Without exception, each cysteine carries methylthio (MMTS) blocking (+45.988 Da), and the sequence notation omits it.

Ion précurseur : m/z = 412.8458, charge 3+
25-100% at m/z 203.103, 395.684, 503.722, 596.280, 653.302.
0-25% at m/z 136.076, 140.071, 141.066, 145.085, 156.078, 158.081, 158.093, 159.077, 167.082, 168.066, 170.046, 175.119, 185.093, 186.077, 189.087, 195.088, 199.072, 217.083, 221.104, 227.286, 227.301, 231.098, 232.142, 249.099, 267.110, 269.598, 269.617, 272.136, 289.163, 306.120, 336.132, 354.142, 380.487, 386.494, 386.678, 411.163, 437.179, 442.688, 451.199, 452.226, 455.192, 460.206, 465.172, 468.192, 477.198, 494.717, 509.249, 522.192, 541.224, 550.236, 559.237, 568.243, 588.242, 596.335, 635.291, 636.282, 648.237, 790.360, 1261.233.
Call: TESEHGSGYGGR (99%)
Mods: none | Elemental formula: C49H73N17O21 | Matched intensity: 80% | Bonds covered: 11 of 11 | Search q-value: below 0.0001 | Order not fixed by the main ion series: none
Annotated peaks: 136.076 (Y immonium) | 145.085 (y3++) | 158.093 (y1-NH3+) | 175.119 (y1+) | 189.087 (int(ES-CO)) | 195.088 (int(HG)) | 199.072 (int(ES-H2O)) | 203.103 (a2+) | 217.083 (int(ES)) | 231.098 (b2+) | 232.142 (y2+) | 249.099 (int(EH-H2O)) | 267.110 (int(EH)) | 272.136 (y3-NH3+) | 289.163 (y3+) | 336.132 (int(SEH-H2O)) | 354.142 (int(SEH)) | 386.678 (y8-H2O++) | 395.684 (y8++) | 411.163 (int(SEHG)) | 451.199 (y9-H2O++) | 452.226 (y4+) | 460.206 (y9++) | 494.717 (y10-H2O++) | 503.722 (y10++) | 509.249 (y5+) | 559.237 (y11-H2O++) | 568.243 (y11++) | 596.280 (y6+) | 635.291 (y7-H2O+) | 636.282 (y7-NH3+) | 653.302 (y7+) | 790.360 (y8+)

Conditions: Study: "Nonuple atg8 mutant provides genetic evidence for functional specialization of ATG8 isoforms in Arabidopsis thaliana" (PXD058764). Source organism: Arabidopsis thaliana. Conditions of this sample: strain: Col-0; material: seedlings, 7-day-old; extract: streptavidin pull-down of biotinylated proteins, on-bead trypsin digest. Enzyme: trypsin. Instrument = Orbitrap Exploris 480; fragmentation = HCD.